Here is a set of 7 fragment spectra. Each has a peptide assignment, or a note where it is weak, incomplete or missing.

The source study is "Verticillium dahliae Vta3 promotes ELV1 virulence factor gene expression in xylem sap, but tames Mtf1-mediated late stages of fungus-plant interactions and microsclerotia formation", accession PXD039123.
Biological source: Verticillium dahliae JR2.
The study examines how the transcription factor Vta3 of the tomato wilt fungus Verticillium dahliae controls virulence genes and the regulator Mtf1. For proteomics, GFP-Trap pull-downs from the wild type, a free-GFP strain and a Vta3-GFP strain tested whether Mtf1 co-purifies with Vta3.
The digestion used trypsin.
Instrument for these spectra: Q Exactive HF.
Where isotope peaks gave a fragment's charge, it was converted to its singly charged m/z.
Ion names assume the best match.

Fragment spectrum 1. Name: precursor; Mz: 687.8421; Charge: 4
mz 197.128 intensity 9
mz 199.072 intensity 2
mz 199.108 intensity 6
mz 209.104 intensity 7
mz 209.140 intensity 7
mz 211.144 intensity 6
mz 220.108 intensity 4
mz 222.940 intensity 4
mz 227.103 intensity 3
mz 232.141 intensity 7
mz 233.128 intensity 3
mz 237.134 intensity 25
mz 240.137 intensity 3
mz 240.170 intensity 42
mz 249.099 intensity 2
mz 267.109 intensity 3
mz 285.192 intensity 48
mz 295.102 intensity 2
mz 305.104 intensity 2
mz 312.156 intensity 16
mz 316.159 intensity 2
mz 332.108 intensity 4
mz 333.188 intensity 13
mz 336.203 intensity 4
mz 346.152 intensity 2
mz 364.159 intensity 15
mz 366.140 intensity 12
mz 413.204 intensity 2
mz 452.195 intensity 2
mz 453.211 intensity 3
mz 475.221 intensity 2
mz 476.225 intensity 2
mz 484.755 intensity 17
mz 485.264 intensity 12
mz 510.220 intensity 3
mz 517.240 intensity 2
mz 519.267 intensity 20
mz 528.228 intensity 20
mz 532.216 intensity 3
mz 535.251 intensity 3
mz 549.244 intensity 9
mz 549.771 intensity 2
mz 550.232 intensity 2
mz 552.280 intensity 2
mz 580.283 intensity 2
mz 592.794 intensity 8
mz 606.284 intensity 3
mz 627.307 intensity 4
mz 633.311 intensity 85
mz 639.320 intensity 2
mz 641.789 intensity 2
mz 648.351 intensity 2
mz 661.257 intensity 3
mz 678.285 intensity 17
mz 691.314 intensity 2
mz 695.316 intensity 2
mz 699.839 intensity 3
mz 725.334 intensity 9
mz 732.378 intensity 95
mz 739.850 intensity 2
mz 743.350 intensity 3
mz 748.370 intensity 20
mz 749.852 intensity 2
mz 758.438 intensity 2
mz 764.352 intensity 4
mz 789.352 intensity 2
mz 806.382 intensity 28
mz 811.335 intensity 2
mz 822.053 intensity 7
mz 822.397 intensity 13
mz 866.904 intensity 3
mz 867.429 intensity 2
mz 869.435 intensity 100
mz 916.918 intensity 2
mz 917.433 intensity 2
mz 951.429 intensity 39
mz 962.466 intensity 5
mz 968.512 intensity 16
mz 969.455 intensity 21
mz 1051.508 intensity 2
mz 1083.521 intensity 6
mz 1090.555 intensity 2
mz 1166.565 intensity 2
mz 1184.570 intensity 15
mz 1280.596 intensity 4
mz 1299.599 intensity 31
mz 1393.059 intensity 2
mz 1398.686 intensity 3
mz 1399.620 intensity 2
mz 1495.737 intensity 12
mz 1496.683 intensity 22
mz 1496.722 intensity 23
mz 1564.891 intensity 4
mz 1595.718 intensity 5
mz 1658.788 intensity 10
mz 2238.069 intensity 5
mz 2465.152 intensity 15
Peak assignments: int PV (197.128); int PE-CO (199.108); int HA (209.104); int VH-CO (209.140); int PE (227.103); y2 (232.141); int VH (237.134); int EH-H2O (249.099); int EH (267.109); b2 (285.192); int PVD (312.156); y3-NH3 (316.159); int DTD (332.108); y3 (333.188); int VHV (336.203); int PEH-H2O (346.152); int PEH (364.159); int PVDT (413.204); int TDVH (453.211); int YPVD (475.221); y8++ (484.755); y4 (519.267); int PVDTD (528.228); int NEKY (535.251); int PEHAN (549.244); y10++ (592.794); b10++ (627.307); y5 (633.311); y16+++ (639.320); y11-NH3++ (641.789); b5 (648.351); int PEHANE (678.285); y12++ (699.839); y6 (732.378); y13-NH3++ (739.850); y13++ (748.370); y21+++ (822.053); y7 (869.435); b8 (962.466); y8 (968.512); y9 (1083.521); b9 (1090.555); y10-H2O (1166.565); y10 (1184.570); y11 (1299.599); y12 (1398.686); y13 (1495.737); y14 (1658.788); y19 (2238.069)
Possible peptides: {"[Carbamidomethyl]-VKPEHANEKYPVDTDVHVNWTGR": "40%", "VK[Carbamidomethyl]PEHANEKYPVDTDVHVNWTGR": "20%", "VKPEH[Carbamidomethyl]ANEKYPVDTDVHVNWTGR": "5%"}
The site of the modification is ambiguous.

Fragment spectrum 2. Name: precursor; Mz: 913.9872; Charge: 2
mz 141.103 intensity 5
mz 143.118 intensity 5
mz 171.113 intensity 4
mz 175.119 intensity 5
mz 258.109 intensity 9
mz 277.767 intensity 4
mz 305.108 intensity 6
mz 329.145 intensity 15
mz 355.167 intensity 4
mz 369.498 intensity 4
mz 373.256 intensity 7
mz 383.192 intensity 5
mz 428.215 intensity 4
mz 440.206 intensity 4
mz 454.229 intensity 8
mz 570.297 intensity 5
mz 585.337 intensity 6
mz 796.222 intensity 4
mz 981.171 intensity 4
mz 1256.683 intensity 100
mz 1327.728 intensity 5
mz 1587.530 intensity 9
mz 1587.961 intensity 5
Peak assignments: a2 (143.118); b2 (171.113); y1 (175.119); int AGE (258.109); int AGEA (329.145); y3 (373.256); b5 (428.215); b7 (570.297); y5 (585.337); y12 (1256.683); y13 (1327.728)
Possible peptides: {"AVAGEAAPASTITTPDVVR selected as M+1": "90%"}
Calculated mass: 1824.9581 Da
Residues whose order the peaks leave open: A1-V2, A3-E5, P8-T14, P15-D16

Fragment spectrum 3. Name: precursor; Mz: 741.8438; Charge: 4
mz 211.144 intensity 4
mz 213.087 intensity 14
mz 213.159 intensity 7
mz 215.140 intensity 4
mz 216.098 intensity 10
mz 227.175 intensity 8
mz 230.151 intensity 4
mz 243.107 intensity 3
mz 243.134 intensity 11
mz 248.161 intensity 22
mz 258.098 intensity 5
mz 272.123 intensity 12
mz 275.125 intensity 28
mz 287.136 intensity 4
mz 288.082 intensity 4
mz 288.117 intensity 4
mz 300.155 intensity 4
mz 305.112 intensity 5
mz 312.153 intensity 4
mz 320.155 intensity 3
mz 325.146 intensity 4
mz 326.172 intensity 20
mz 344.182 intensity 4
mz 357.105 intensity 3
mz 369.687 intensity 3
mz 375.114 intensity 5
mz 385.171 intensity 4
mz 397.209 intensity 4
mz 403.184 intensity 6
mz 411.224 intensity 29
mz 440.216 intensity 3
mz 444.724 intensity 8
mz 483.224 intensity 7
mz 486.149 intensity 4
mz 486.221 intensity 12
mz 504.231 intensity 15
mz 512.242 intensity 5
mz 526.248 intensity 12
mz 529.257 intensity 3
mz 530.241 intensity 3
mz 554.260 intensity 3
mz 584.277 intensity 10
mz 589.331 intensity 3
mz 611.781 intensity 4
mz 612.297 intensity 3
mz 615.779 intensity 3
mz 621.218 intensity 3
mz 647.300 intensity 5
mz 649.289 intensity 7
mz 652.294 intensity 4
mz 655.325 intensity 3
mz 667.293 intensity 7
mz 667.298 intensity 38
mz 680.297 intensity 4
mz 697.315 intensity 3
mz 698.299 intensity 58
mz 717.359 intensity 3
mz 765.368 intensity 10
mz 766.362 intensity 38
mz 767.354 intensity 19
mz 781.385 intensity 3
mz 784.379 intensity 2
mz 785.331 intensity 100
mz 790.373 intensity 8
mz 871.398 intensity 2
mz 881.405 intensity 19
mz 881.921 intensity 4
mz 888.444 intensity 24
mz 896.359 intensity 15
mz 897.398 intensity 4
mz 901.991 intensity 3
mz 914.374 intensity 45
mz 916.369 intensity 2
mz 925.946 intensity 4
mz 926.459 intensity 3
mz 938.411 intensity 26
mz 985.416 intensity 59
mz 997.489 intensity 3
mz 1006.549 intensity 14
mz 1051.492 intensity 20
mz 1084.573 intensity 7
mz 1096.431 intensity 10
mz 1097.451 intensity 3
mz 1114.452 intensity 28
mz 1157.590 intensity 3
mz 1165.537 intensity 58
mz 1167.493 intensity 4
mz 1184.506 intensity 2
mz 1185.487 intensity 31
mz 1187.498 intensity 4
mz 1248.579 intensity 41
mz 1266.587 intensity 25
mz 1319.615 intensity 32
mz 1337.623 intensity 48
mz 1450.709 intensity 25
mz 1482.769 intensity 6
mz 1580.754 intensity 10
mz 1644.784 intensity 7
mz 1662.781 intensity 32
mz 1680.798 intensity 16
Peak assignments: int LE-CO (215.140); int NT (216.098); y2-H2O (230.151); int LE (243.134); y2 (248.161); int VN[Deamidated]G (272.123); b2 (275.125); int NTA (287.136); int AES (288.117); int VAE (300.155); b5-H2O++ (325.146); int LET-H2O (326.172); int LET (344.182); b3-H2O (385.171); b3 (403.184); y3 (411.224); b4-H2O (486.221); b4 (504.231); y4 (526.248); b5-H2O (649.289); b5 (667.293); y6 (697.315); b6 (766.362); b14++ (790.373); b16-NH3++ (881.921); y8-NH3 (896.359); b8 (938.411); b9 (1051.492); b10 (1165.537); y11 (1184.506); b11-H2O (1248.579); b11 (1266.587); b12-H2O (1319.615); b12 (1337.623); b13 (1450.709); b15-H2O (1662.781); b15 (1680.798)
Possible peptides: {"HHQTYVN[Deamidated]GLNTALETVAEAESNGDYTK selected as M+1": "75%", "HHQTYVNGLNTALETVAEAESN[Deamidated]GDYTK selected as M+1": "15%"}
From protein: Superoxide dismutase (BJF96_g9987, A0AA45AH47)
Protein's organism: Verticillium dahliae

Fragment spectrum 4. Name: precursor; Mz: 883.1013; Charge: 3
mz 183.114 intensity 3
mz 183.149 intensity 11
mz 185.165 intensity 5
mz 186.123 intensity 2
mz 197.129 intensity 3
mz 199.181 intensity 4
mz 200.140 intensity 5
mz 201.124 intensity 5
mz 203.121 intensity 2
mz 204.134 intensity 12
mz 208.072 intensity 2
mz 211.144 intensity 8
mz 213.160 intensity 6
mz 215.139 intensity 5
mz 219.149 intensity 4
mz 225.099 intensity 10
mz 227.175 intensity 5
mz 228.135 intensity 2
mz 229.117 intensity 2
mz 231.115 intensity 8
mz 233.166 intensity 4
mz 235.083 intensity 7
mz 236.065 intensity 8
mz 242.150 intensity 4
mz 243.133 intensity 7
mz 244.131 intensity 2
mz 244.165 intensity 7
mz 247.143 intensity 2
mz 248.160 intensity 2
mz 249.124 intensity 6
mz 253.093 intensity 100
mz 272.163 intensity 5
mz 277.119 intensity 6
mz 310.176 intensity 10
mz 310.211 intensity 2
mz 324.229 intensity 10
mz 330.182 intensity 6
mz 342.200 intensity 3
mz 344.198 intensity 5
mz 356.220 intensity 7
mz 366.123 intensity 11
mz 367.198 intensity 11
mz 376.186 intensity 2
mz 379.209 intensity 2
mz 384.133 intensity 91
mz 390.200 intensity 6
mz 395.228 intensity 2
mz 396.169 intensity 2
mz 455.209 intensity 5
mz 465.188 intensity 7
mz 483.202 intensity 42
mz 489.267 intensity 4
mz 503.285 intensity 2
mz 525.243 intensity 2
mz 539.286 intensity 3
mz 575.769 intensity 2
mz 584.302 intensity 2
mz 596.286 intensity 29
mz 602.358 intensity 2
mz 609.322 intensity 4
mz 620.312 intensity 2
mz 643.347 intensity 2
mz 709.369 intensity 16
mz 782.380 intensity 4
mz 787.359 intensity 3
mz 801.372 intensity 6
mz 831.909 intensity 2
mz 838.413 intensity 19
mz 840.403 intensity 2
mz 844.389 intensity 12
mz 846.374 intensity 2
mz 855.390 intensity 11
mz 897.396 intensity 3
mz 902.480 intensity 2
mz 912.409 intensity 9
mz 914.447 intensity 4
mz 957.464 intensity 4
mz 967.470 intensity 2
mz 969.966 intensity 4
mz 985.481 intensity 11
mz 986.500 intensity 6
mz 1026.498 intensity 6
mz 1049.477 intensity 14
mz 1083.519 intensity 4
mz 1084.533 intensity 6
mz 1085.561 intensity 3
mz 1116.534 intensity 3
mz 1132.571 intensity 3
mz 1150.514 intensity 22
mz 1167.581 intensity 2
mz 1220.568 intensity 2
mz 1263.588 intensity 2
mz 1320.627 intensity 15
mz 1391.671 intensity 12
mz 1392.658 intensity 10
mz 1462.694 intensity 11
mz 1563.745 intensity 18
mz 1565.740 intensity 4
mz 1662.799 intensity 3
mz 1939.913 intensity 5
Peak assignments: int VT-H2O (183.114); int VL-CO (185.165); y1-H2O (186.123); int IT-H2O (197.129); int LL-CO (199.181); int VT (201.124); int MV-CO (203.121); y1 (204.134); int VL (213.160); int IT (215.139); int FV-CO (219.149); a2 (225.099); int LL (227.175); int MV (231.115); b2-H2O (235.083); int AGI (242.150); int LE (243.133); int TAA (244.131); int FV (247.143); int EF-CO (249.124); b2 (253.093); int VTA (272.163); int EF (277.119); int MVL (344.198); int LLE (356.220); b3-H2O (366.123); y2 (367.198); int EFV (376.186); b3 (384.133); int LEF (390.200); a4 (455.209); b4-H2O (465.188); b4 (483.202); int LEFV (489.267); int LLEF (503.285); y8++ (525.243); y9++ (575.769); b10-H2O++ (584.302); b5 (596.286); y4 (609.322); b6 (709.369); y14++ (782.380); y15++ (831.909); b7 (838.413); y6 (855.390); y7 (912.409); b8-H2O (967.470); y17++ (969.966); b8 (985.481); y18++ (1026.498); y8 (1049.477); b9 (1084.533); y20++ (1132.571); y9 (1150.514); b10-H2O (1167.581); y10 (1263.588); y11 (1320.627); y12 (1391.671); y13 (1462.694); y14 (1563.745); y15 (1662.799)
Possible peptides: {"DHMVLLEFVTAAGITHGMDELYK[Carbamidomethyl]": "70%"}

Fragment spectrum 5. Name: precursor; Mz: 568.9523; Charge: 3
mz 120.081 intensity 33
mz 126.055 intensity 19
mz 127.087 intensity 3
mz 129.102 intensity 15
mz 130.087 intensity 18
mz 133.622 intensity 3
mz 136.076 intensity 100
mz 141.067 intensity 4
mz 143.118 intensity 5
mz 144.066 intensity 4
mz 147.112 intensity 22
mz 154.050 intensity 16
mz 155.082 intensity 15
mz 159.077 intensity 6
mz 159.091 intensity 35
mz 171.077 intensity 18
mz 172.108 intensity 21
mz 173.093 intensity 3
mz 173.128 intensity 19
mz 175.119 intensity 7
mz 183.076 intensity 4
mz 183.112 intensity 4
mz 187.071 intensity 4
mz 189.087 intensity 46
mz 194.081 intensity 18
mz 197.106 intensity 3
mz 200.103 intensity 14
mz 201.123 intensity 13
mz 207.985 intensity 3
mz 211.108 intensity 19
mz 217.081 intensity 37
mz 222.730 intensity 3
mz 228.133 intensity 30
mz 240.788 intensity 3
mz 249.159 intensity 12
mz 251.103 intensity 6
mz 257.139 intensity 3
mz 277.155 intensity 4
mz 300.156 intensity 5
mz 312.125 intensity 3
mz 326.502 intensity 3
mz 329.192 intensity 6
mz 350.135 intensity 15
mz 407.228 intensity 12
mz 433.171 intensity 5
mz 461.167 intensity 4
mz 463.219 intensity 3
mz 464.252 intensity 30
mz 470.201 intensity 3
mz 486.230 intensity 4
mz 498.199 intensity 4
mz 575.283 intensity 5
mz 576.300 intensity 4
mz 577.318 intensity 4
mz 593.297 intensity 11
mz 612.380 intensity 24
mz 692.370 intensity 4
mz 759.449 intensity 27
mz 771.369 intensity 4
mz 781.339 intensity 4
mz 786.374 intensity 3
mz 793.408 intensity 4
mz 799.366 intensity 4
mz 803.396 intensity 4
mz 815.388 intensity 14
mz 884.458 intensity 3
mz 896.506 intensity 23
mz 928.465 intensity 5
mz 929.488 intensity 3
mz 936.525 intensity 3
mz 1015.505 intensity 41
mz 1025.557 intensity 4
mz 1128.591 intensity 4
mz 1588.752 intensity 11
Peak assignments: no ion series assigned
Possible peptides: none found

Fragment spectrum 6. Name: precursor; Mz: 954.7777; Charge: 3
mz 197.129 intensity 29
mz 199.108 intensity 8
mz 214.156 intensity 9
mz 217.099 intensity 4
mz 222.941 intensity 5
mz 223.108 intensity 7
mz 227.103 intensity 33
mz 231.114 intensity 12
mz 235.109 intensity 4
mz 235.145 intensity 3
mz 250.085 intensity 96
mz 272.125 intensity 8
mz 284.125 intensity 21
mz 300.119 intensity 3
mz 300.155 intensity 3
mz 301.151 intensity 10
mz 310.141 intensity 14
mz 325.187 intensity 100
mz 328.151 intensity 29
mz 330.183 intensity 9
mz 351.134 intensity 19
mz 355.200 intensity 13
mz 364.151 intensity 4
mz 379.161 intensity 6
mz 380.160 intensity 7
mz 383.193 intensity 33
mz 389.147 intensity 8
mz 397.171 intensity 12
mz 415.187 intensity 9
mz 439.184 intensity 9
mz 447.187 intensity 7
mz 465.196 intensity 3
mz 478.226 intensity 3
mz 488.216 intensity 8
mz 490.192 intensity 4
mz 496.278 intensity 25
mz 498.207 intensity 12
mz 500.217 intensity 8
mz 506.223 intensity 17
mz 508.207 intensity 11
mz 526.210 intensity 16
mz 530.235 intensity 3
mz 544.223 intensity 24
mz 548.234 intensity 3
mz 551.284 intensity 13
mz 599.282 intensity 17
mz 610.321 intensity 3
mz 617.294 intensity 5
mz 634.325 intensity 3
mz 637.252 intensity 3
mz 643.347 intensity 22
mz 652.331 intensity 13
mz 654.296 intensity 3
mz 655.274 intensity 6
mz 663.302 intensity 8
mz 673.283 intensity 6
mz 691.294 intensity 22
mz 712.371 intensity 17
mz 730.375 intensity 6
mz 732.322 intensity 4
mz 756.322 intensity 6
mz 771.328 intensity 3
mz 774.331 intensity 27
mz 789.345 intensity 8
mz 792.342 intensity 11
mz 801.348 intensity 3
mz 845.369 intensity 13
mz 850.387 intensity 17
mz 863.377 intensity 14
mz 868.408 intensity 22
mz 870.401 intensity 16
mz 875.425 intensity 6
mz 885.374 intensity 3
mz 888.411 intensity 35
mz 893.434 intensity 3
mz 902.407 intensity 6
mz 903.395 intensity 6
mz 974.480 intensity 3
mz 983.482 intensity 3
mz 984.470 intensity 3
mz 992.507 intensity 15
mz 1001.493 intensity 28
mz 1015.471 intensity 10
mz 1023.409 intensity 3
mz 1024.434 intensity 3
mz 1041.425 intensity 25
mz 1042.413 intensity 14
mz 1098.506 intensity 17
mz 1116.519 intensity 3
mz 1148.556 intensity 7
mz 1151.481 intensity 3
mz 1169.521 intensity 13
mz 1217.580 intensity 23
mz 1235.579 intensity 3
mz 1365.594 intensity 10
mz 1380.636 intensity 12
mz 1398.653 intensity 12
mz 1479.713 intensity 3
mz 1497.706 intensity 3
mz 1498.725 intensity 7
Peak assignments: y2 (250.085); b3 (272.125); int PEG (284.125); int PET-H2O (310.141); int PVQ (325.187); int PET (328.151); y3 (351.134); int SEF (364.151); int PEGV (383.193); int DSFP (447.187); int TSEF (465.196); a5 (478.226); b5-H2O (488.216); int PEGVI (496.278); y4 (498.207); b5 (506.223); int PETSE (544.223); int PVQPE (551.284); int PEGVIF (643.347); int PVQPET (652.331); int PETSEF (691.294); b7 (732.322); b8-H2O (771.328); b8 (789.345); b9-H2O (870.401); b9 (888.411); b10-H2O (983.482); b10 (1001.493); y9-H2O (1023.409); y9 (1041.425); b11 (1148.556); y10-H2O (1151.481); b12-H2O (1217.580); b12 (1235.579); y12 (1365.594); b13-H2O (1380.636); b13 (1398.653); b14-H2O (1479.713); b14 (1497.706)
Possible peptides: {"VGDSFPEGVIFSYVPVQPETSEFTAC[Carbamidomethyl]": "99%"}
Calculated mass: 2861.3106 Da
From protein: Thioredoxin peroxidase (BJF96_g8783, A0A2J8E1W9)
Protein's organism: Verticillium dahliae
Residues whose order the peaks leave open: V1-D3, S4-F5, P6-E7, P15-Q17, P18-E22, A25-C26

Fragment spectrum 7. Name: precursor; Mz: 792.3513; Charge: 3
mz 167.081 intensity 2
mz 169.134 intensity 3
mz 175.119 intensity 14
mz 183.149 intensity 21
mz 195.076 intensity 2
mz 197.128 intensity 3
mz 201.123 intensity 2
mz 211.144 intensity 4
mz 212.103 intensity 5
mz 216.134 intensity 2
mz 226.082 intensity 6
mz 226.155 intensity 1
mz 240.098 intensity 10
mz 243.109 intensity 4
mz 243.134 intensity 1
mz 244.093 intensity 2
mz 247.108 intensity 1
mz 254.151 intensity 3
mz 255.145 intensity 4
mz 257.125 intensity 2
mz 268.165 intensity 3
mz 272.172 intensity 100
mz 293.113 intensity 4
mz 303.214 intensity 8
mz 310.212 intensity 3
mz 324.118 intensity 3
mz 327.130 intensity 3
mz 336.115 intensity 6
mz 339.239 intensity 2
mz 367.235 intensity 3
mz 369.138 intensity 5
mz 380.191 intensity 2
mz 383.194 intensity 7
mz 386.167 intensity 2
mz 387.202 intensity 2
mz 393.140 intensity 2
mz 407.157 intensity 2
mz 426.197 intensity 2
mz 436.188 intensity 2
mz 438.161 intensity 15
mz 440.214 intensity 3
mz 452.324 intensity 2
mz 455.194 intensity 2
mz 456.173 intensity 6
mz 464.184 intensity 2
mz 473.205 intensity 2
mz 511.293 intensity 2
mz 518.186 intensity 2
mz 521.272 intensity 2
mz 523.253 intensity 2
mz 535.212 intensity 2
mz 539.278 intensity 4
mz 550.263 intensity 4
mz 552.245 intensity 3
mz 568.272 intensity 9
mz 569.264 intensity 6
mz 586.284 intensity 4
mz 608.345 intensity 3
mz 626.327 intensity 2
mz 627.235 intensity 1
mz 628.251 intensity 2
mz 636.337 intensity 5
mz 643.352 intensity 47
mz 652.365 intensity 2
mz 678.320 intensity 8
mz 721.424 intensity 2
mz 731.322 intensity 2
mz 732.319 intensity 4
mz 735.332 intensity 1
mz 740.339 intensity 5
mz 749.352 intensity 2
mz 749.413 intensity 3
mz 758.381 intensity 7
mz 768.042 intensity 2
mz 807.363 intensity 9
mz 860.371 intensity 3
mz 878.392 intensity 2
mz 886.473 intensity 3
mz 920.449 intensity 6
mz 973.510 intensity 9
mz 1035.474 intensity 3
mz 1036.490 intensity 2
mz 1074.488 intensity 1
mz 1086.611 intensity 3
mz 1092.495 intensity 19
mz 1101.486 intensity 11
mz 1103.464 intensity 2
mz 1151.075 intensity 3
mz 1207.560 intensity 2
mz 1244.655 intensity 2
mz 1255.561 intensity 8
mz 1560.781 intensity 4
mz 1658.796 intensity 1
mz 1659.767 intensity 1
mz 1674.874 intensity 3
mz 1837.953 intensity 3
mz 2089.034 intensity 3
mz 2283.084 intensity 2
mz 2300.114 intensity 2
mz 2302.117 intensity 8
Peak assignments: y1 (175.119); int SL (201.123); int EN-H2O (226.082); b2-NH3 (240.098); int NQ (243.109); int LE (243.134); int EN (244.093); y2-NH3 (255.145); b2 (257.125); y2 (272.172); int YE (293.113); b3-NH3 (369.138); b3 (386.167); y3 (387.202); int YEN (407.157); b4-NH3 (456.173); int YENQ (535.212); y4 (550.263); b5-H2O (568.272); b5 (586.284); y5 (678.320); b6-NH3 (732.319); b6 (749.352); y6 (807.363); b7 (878.392); y7 (920.449); y8 (1035.474); y9-H2O (1074.488); y9 (1092.495); b9-NH3 (1103.464); y10 (1255.561)
Possible peptides: {"[Carbamidomethyl]-QAESLYENQYGDLEQYDPR": "55%"}